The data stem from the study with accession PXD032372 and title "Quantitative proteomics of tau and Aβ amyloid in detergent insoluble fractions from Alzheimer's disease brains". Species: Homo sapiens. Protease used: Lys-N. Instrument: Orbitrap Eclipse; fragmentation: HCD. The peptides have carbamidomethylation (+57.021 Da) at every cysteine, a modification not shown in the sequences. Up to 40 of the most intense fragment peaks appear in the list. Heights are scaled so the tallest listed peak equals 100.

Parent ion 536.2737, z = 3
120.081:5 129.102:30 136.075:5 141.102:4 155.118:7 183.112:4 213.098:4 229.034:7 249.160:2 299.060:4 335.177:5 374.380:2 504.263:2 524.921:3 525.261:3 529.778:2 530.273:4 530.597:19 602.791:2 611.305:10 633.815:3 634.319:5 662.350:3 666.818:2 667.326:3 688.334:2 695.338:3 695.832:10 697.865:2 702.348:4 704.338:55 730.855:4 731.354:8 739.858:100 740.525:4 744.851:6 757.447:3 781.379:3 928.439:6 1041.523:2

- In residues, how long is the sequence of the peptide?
  It contains 14 residues.

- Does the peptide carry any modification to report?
  No.

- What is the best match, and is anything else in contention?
  #1 KAGEYIFERGSRHG	99%

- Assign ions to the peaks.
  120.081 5 b3-H2O++
129.102 30 none
136.075 5 imm(Y)
141.102 4 none
155.118 7 none
183.112 4 b2-NH3
213.098 4 y2
229.034 7 none
249.160 2 none
299.060 4 none
335.177 5 y6++
374.380 2 none
504.263 2 none
524.921 3 none
525.261 3 none
529.778 2 y9++
530.273 4 precursor-H2O+++
530.597 19 precursor-NH3+++
602.791 2 y10-NH3++
611.305 10 y10++
633.815 3 none
634.319 5 none
662.350 3 b6
666.818 2 y11-H2O++
667.326 3 y11-NH3++
688.334 2 none
695.338 3 y12-H2O++
695.832 10 y12-NH3++
697.865 2 b12++
702.348 4 none
704.338 55 y12++
730.855 4 y13-H2O++
731.354 8 y13-NH3++
739.858 100 y13++
740.525 4 none
744.851 6 none
757.447 3 none
781.379 3 y7-NH3
928.439 6 y8-NH3
1041.523 2 y9-NH3

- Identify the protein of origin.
  Methylmalonate-semialdehyde/malonate-semialdehyde dehydrogenase [acylating], mitochondrial (ALDH6A1, Q02252), residues 264 to 277.